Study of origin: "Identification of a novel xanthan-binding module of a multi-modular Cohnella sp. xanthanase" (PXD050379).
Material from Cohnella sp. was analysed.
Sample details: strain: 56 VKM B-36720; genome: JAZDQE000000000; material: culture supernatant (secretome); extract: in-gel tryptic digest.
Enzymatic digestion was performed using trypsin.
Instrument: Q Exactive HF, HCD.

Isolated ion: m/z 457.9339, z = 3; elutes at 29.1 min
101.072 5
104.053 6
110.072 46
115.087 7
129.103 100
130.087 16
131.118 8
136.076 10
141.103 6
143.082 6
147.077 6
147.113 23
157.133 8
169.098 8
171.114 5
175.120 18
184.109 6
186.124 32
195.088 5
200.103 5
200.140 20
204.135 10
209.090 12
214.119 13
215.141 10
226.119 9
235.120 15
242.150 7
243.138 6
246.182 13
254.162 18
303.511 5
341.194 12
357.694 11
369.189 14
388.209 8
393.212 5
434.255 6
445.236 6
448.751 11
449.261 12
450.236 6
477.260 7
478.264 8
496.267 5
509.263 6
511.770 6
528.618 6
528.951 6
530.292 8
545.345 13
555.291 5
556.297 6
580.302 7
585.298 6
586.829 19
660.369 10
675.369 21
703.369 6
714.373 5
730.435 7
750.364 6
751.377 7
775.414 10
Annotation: [(147.11, "y1"), (246.18, "y2"), (530.29, "y10²⁺"), (586.83, "y11²⁺"), (434.26, "y12³⁺"), (200.14, "b2"), (129.10, "y1-H2O"), (130.09, "y1-NH3"), (555.29, "b11-NH3²⁺")]
First choice: AKLEEAGAKVEVK - highly likely, 90%
PTMs: none; Theoretical neutral mass: 1370.7769 Da; Share of listed intensity explained: 29%; Cleavages seen: 5 of 12; Residues the ladder does not order: E4-E11